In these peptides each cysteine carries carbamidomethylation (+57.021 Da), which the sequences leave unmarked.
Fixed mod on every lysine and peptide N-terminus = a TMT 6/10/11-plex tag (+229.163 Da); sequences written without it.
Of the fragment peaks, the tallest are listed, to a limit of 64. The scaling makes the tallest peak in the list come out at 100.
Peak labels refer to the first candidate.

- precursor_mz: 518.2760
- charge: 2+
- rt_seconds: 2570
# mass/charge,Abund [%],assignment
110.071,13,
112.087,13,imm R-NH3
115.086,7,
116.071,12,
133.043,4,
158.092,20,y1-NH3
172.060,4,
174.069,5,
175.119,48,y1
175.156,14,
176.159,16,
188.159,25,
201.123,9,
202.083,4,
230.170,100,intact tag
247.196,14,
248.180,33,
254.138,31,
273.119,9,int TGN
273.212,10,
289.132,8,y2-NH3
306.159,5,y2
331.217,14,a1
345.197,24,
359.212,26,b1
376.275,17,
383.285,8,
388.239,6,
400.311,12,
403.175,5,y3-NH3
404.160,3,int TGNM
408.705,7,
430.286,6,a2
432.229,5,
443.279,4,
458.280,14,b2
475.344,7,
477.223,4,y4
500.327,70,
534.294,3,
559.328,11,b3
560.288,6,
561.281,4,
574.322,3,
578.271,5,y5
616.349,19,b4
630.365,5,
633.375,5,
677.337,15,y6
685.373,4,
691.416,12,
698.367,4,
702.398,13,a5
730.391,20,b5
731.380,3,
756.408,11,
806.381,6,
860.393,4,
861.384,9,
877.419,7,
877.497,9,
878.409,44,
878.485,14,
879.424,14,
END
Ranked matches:
  EVTGNMR, secure
Monoisotopic mass: 1034.5382 Da | Share of listed intensity explained: 41% | Species: Homo sapiens | Neutral mass: 1034.537 Da

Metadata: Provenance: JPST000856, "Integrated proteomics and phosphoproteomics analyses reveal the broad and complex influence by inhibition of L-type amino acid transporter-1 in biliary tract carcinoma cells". The sample derives from Homo sapiens. Conditions of this sample: strain: KKU-100; material: biliary tract cancer cells; extract: whole proteome. The digestion used trypsin. The spectra were recorded on Q Exactive.